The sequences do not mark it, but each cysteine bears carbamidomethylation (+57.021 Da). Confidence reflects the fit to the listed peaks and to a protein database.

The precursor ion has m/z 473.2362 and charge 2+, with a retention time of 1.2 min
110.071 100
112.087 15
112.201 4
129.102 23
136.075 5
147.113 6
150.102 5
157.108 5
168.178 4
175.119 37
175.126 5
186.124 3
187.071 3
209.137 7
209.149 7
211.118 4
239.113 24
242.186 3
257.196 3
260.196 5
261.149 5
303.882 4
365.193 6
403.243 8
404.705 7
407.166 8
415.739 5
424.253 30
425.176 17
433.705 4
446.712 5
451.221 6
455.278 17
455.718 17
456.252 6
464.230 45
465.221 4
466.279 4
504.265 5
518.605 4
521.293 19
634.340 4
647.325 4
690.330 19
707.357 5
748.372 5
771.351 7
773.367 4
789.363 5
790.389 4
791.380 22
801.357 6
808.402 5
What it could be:
1. HTADRW[Trp->Kynurenin]R [90%]
Modified residues: oxidation to kynurenine on W6 | Monoisotopic mass: 944.4577 Da | Precursor mass error: +0.2 ppm | Matched intensity: 61% | Protein match: Heat shock protein beta-1 (HSPB1, P04792) | Location: 90-96
Peak identities: 110.07 (imm. H); 112.09 (imm. R-17); 157.11 (y1-18); 175.12 (y1); 187.07 (int. AD); 211.12 (a2); 239.11 (b2); 365.19 (y2); 404.71 (y6^2); 407.17 (b4-18); 425.18 (b4); 464.23 (prec-18^2); 504.27 (y3-17); 521.29 (y3); 690.33 (y5-17); 707.36 (y5); 771.35 (b6); 790.39 (y6-18); 791.38 (y6-17); 808.40 (y6)

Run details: The biological material was derived from Homo sapiens. Tissue homogenized, TCA precipitated, reduced/alkylated, Lys-C/trypsin in-solution digest, C18 SepPak desalting, high-pH reversed-phase prefractionation into 12 fractions; nano-LC C18 1 h gradient, Q Exactive HF, positive ESI, data-dependent Top12 HCD. Conditions of this sample: material: right atrium biopsy; clinical group: mitral valve regurgitation; fraction: 10. The peptides result from digestion with trypsin. Fragmentation type: HCD.